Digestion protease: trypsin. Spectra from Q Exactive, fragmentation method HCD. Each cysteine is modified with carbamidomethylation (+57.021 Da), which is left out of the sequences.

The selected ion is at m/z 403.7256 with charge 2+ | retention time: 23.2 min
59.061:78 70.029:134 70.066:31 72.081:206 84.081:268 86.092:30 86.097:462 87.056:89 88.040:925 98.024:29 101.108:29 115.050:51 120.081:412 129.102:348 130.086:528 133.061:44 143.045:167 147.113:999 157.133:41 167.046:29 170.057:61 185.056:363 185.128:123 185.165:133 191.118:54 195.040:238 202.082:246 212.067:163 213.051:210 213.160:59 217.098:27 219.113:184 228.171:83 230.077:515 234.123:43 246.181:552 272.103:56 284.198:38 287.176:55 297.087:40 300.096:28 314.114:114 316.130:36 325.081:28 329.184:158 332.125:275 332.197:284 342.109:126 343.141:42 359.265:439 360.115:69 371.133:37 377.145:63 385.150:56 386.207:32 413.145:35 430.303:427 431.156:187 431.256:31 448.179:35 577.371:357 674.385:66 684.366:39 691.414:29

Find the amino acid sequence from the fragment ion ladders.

The precursor has m/z 403.7256 and charge 2+, which gives a neutral mass of 805.437 Da.

y series, C-terminal end first, starting from the mass of water plus a proton (19.018):
y1 147.113: +128.095 = K
y2 246.181: +99.068 = V
y3 359.265: +113.084 = L/I
y4 430.303: +71.038 = A
y5 577.371: +147.068 = F
y6 691.414: +114.043 = N
Delta mass, final y ion to intact peptide (MH+): 115.03 = D

b series, reading in from the N-terminus, initial value a proton (1.007):
b2 230.077: +229.070 = a gap that may be D + N (this step gives no order)
b3 377.145: +147.068 = F
b4 448.179: +71.034 = A
Difference between MH+ less water and the last b ion: 340.25 = a gap (residues unknown)

Matched peptide: DNFALVK. Calculated mass: 805.433 Da. The masses do not tell L from I, so that choice is not read from the ladders.

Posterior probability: 99%
Assignments:
- 72.081: Imm-V
- 84.081: Imm-K-NH3
- 86.097: Imm-L/I
- 87.056: Imm-N
- 88.040: a1
- 101.108: Imm-K
- 120.081: Imm-F
- 129.102: y1-H2O
- 130.086: y1-NH3
- 147.113: y1
- 157.133: internal AL-CO
- 185.128: internal AL
- 185.165: internal LV-CO
- 191.118: internal FA-CO
- 202.082: a2
- 212.067: b2-H2O
- 213.051: b2-NH3
- 213.160: internal LV
- 219.113: internal FA
- 228.171: y2-H2O
- 230.077: b2
- 246.181: y2
- 284.198: internal ALV
- 332.197: internal FAL
- 359.265: y3
- 360.115: b3-NH3
- 377.145: b3
- 430.303: y4
- 431.156: b4-NH3
- 448.179: b4
- 577.371: y5
- 674.385: y6-NH3
- 691.414: y6